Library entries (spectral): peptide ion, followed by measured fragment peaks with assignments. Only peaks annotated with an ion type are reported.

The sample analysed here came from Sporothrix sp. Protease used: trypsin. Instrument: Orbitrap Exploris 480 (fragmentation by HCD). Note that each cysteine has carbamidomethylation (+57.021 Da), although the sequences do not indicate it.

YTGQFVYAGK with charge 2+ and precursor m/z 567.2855
120.08/98.5% F immonium, 129.10/100.0% y_1-H2O, 130.09/25.6% y_1-NH3, 136.08/89.0% Y immonium, 147.11/46.4% y_1
187.11/13.3% y_2-NH3, 204.14/10.7% y_2, 237.12/25.0% a_2, 265.12/11.7% b_2, 438.24/15.2% y_4
684.37/11.6% y_6, 869.46/15.8% y_8, 970.50/9.3% y_9
Conf.: 0.99